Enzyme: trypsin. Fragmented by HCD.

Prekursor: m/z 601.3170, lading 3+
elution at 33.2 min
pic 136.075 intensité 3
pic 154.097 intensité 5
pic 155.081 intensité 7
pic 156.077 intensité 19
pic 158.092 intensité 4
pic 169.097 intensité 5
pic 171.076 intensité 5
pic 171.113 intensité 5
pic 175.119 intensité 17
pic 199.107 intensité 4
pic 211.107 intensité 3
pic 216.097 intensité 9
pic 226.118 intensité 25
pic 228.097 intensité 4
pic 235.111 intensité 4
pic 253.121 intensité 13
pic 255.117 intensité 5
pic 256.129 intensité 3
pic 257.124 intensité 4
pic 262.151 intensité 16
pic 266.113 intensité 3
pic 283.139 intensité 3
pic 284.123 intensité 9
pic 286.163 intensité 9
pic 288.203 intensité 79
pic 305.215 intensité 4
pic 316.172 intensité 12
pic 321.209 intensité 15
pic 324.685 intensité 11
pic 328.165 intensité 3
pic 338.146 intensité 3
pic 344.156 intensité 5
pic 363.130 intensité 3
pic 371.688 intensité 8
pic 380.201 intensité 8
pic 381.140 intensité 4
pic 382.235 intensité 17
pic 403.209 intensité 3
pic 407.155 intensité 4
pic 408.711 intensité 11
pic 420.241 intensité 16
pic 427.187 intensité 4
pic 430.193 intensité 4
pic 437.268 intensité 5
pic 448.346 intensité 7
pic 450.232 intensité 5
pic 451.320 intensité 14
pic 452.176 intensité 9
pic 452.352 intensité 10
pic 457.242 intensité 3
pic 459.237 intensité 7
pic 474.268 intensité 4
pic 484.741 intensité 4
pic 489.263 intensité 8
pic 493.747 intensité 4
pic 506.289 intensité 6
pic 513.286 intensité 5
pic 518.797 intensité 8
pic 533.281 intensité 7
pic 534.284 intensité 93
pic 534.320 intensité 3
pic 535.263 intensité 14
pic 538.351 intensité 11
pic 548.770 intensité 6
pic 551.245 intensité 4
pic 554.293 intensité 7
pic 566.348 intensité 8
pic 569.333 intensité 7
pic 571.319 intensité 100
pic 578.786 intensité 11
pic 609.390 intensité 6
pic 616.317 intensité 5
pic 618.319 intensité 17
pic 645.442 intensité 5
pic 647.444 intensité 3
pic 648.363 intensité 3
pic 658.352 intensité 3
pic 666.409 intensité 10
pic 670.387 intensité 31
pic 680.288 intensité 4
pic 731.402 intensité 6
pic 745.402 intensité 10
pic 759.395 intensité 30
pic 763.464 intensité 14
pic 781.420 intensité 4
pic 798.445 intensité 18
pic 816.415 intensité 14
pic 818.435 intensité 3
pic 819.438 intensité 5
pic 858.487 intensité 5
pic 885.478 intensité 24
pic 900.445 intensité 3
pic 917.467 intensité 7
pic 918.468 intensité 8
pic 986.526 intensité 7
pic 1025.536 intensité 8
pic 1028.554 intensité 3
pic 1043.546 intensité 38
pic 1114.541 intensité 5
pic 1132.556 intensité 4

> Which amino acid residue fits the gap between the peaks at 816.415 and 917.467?
Gap of 101.052 observed, consistent with residue mass 101.048 for threonine (T).

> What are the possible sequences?
(tmtpro)-DNPQGTSQVPADLR
Estimated confidence: 99%
Not ruled out: -

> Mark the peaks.
* 158.09 = y1-17
* 169.10 = int PA
* 175.12 = y1
* 216.10 = int SQ
* 226.12 = int PQ
* 283.14 = int PQG
* 284.12 = int PAD
* 286.16 = y5(2+)
* 288.20 = y2
* 305.22 = whole tag
* 420.24 = b1
* 457.24 = y4-17
* 474.27 = y4
* 506.29 = a2
* 534.28 = b2
* 554.29 = y5-17
* 571.32 = y5
* 670.39 = y6
* 731.40 = a4
* 759.40 = b4
* 781.42 = y7-17
* 798.45 = y7
* 816.42 = b5
* 885.48 = y8
* 900.45 = b6-17
* 917.47 = b6
* 918.47 = b6 iso1
* 986.53 = y9
* 1025.54 = y10-18
* 1043.55 = y10
* 1114.54 = b8-18
* 1132.56 = b8

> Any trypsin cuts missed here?
It has none.